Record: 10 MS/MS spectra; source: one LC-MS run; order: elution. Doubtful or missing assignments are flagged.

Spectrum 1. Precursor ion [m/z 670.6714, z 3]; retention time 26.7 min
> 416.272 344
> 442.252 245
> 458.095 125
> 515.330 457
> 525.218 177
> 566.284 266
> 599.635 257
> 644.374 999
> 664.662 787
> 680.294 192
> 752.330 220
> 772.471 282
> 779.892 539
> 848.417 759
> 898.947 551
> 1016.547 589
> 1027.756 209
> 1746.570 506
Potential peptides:
1. VNTHAS[+27.9949]NLEDEKEVLQR (85%)
Interpreted peaks: 515.33 is y4 | 644.37 is y5 | 772.47 is y6 | 1016.55 is y8 | 779.89 is y13(2+) | 848.42 is y14(2+) | 898.95 is y15(2+) | 599.64 is y15(3+) | 752.33 is b7 | 442.25 is y7-H2O(2+) | 664.66 is precursor-H2O(3+)

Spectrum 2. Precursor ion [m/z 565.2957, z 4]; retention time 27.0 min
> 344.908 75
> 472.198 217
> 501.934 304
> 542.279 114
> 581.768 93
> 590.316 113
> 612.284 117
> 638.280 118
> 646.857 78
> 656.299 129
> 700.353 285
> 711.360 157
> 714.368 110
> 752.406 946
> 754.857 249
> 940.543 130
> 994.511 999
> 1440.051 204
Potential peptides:
1. PSSAEPSVPNIGKPSVVNHEGR (90%)
Interpreted peaks: 612.28 is y5 | 711.36 is y6 | 994.51 is y9 | 590.32 is y11(2+) | 646.86 is y12(2+) | 752.41 is y14(2+) | 501.93 is y14(3+) | 472.20 is b5 | 656.30 is b7 | 638.28 is b7-H2O

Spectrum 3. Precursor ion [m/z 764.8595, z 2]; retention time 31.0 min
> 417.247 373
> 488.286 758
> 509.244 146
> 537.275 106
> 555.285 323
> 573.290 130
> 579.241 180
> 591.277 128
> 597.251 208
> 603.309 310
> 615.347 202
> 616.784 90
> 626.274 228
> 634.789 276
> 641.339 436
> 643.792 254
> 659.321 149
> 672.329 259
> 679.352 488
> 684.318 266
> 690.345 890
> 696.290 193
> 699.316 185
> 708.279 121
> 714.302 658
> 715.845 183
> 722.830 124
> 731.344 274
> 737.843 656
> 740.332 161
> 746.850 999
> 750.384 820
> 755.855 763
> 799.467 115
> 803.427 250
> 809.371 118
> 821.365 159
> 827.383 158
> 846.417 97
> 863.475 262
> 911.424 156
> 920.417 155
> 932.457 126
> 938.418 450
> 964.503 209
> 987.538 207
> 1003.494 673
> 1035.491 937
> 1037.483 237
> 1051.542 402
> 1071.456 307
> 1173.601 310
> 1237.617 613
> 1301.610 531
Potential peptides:
1. EISKDEISDALER with an aluminium ion in place of three protons (+23.958 Da) (unlocalised) (90%)
Interpreted peaks: 417.25 is y3 | 488.29 is y4 | 603.31 is y5 | 690.35 is y6 | 803.43 is y7 | 932.46 is y8 | 1071.46 is y9 | 643.79 is y11(2+) | 597.25 is b5 | 672.33 is y6-H2O | 591.28 is y10-H2O(2+) | 634.79 is y11-H2O(2+) | 579.24 is b5-H2O | 708.28 is b6-H2O | 821.37 is b7-H2O | 755.86 is precursor-H2O(2+)

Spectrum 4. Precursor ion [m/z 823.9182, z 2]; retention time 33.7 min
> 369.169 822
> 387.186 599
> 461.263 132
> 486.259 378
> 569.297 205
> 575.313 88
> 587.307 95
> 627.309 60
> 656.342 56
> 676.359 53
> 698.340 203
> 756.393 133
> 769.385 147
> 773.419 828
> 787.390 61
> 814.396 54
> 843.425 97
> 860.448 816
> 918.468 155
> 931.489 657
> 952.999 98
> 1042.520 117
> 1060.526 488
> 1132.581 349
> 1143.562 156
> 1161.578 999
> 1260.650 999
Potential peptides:
1. [+42.0106]-ASSVVTEASPTNLNSK (85%)
Interpreted peaks: 575.31 is y5 | 676.36 is y6 | 773.42 is y7 | 860.45 is y8 | 931.49 is y9 | 1060.53 is y10 | 1161.58 is y11 | 1260.65 is y12 | 387.19 is b4 | 486.26 is b5 | 587.31 is b6 | 787.39 is b8 | 756.39 is y7-NH3 | 843.43 is y8-NH3 | 1042.52 is y10-H2O | 1143.56 is y11-H2O | 569.30 is b6-H2O | 698.34 is b7-H2O | 769.39 is b8-H2O | 627.31 is int(PTNLNS)

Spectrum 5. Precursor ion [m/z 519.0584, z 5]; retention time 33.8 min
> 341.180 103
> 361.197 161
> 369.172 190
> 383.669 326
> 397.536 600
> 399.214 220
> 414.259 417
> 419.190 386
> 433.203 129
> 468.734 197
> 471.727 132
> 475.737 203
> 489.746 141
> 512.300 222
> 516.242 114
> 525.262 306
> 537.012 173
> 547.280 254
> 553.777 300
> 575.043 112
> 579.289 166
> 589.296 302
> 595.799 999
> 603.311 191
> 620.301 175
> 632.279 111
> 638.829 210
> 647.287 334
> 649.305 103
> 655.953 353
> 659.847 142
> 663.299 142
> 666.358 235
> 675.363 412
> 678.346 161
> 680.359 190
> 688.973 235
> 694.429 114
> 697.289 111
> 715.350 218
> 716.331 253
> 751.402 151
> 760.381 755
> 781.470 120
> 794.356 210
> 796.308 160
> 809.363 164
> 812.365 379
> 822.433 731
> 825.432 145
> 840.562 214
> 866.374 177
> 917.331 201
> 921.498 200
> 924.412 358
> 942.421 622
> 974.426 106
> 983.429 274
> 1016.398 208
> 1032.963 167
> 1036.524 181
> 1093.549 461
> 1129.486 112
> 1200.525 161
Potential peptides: unidentified

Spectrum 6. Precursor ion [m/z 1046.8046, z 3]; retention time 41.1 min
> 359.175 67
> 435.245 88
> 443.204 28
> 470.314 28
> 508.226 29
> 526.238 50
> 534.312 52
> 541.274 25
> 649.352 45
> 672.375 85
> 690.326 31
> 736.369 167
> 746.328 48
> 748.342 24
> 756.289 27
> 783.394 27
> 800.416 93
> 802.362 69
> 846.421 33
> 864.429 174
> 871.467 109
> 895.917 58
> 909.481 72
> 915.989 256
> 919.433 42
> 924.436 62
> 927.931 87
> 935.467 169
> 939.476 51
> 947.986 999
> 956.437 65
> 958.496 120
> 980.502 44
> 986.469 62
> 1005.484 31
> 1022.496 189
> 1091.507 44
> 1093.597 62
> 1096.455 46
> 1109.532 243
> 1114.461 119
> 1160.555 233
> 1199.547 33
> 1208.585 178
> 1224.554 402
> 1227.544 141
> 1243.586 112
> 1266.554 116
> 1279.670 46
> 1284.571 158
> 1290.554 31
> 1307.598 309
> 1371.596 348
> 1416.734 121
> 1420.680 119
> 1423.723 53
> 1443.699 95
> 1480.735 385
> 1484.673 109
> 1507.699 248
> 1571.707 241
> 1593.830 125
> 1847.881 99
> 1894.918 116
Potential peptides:
1. QMVTTFGMSDIGPWSLM[+31.9898]DSSAQSDVIM[+15.9949]R (40%)
Interpreted peaks: 435.25 is y3 | 534.31 is y4 | 736.37 is y6 | 864.43 is y7 | 935.47 is y8 | 1022.50 is y9 | 1109.53 is y10 | 1224.55 is y11 | 359.18 is b3 | 470.31 is y4-CH4SO | 672.38 is y6-CH4SO | 846.42 is y7-H2O | 871.47 is y8-CH4SO | 958.50 is y9-CH4SO | 1005.48 is y9-NH3 | 1091.51 is y10-H2O | 1160.56 is y11-CH4SO | 443.20 is b4-NH3 | 690.33 is b6-H2O | 748.34 is b7-NH3

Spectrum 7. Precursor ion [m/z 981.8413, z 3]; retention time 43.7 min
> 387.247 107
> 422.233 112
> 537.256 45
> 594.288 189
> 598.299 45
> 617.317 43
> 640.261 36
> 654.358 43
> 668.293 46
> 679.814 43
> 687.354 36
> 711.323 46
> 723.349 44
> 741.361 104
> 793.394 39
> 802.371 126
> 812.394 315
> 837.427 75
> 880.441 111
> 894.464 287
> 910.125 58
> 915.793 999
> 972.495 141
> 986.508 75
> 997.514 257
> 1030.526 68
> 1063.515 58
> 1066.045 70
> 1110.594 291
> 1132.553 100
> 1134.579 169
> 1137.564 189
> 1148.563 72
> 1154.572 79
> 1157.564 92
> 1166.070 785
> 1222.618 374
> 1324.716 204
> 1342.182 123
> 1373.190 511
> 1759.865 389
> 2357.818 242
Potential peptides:
1. VVPGFLGGSADLASSNM[+15.9949]TLLK[+57.0215]AFGDFQK (90%)
Interpreted peaks: 422.23 is y3 | 537.26 is y4 | 594.29 is y5 | 741.36 is y6 | 812.39 is y7 | 997.51 is y8 | 1110.59 is y9 | 1324.72 is y11 | 793.39 is y13(2+) | 1759.87 is y15 | 880.44 is y15(2+) | 972.50 is y17(2+) | 1137.56 is y21(2+) | 1166.07 is y22(2+) | 1222.62 is y23(2+) | 1373.19 is y26(2+) | 915.79 is y26(3+) | 723.35 is y6-H2O | 654.36 is y11-NH3(2+) | 1157.56 is y22-NH3(2+)

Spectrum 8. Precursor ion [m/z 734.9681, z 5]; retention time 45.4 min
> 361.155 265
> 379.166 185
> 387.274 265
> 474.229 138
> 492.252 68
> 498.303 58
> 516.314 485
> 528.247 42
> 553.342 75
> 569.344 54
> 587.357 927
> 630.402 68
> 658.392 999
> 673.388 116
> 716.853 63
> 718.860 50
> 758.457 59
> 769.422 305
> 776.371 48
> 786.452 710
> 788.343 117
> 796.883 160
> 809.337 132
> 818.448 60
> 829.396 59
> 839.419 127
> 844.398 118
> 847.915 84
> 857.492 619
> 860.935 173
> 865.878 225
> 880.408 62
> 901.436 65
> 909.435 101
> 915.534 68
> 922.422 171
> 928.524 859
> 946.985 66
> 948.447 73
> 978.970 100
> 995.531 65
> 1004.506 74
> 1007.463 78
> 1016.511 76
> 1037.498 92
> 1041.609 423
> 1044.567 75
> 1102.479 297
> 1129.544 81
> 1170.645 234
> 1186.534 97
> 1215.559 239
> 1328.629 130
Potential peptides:
1. GGYTISDDSSGNKPDVILIGTGSELEIAAQAAEVLR + an aluminium ion in place of three protons (+23.958 Da) (site open) (40%)
Interpreted peaks: 387.27 is y3 | 516.31 is y4 | 587.36 is y5 | 658.39 is y6 | 786.45 is y7 | 857.49 is y8 | 928.52 is y9 | 1041.61 is y10 | 1170.65 is y11 | 379.17 is b4 | 492.25 is b5 | 809.34 is b8 | 865.88 is b17(2+) | 922.42 is b18(2+) | 978.97 is b19(2+) | 1007.46 is b20(2+) | 498.30 is y4-H2O | 569.34 is y5-H2O | 769.42 is y7-NH3 | 361.16 is b4-H2O | 474.23 is b5-H2O

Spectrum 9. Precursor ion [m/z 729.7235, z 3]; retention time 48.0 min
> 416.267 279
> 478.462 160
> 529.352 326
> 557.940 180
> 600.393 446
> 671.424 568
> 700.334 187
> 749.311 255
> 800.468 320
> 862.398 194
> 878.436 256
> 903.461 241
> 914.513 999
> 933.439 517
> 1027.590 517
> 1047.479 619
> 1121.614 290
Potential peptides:
1. TP[+15.9949]GFSGADLANLLNEAAILAGR (65%)
Interpreted peaks: 416.27 is y4 | 529.35 is y5 | 600.39 is y6 | 671.42 is y7 | 800.47 is y8 | 914.51 is y9 | 1027.59 is y10 | 749.31 is b8 | 862.40 is b9 | 933.44 is b10 | 1047.48 is b11

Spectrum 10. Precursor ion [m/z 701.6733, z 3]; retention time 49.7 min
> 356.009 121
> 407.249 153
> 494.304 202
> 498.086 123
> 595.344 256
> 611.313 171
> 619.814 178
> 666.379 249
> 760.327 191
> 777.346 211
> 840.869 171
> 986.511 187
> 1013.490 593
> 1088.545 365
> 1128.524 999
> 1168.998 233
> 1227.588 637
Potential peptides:
1. FNSDLEAVVDEW[+31.9898]ATSLFK (40%)
Interpreted peaks: 494.30 is y4 | 595.34 is y5 | 666.38 is y6 | 1013.49 is y8 | 1128.52 is y9 | 1227.59 is y10 | 777.35 is b7 | 760.33 is b7-NH3

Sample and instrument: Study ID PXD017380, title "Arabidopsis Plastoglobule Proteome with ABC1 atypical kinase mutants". This sample is of Arabidopsis thaliana origin. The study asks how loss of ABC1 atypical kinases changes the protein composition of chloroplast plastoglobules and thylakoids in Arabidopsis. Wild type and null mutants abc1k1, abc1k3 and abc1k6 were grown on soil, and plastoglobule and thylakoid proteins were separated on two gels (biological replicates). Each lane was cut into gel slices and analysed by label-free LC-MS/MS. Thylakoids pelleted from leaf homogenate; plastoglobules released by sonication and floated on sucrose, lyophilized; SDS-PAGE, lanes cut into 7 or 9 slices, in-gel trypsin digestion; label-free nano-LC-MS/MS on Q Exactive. Digestion was done with trypsin. Note that the instrument was Q Exactive.